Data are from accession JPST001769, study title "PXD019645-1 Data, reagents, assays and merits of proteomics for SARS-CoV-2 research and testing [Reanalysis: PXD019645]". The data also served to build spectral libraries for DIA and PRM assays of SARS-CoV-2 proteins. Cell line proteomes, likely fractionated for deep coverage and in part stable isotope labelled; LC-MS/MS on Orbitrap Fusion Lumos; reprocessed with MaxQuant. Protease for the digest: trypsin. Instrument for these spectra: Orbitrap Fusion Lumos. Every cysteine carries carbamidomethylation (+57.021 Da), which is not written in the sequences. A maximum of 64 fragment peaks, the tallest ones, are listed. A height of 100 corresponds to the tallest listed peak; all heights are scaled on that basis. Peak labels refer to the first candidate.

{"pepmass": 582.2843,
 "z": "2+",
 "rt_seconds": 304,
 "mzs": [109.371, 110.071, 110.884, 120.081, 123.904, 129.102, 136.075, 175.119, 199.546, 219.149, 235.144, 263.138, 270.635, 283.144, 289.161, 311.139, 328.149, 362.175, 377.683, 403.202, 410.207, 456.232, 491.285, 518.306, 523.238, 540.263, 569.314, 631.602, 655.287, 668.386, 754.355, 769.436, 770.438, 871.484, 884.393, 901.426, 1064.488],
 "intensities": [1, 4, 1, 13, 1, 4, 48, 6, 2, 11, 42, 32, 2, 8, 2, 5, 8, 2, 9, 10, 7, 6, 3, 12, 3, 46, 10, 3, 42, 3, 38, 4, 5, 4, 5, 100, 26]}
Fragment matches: Imm-H 110.071, Imm-F 120.081, Imm-Y 136.075, y1 175.119, a2 235.144, b2 263.138, y4²⁺ 270.635, int YF-CO 283.144, y2 289.161, int YF 311.139, y5²⁺ 328.149, y6²⁺ 377.683, y3 403.202, b3 410.207, y4-NH3 523.238, y4 540.263, y5 655.287, y6 754.355, y7-NH3 884.393, y7 901.426, y8 1064.488
Proposed peptides:
- VYFVDHNNR (prob. 99%)
Modified residues: none; Formula: C52H74N16O15; Precursor mass error: +1.8 ppm; Matched intensity: 87%; Bonds covered: 8 of 8; Precursor neutral mass: 1162.554 Da; Order not shown by the fragments: none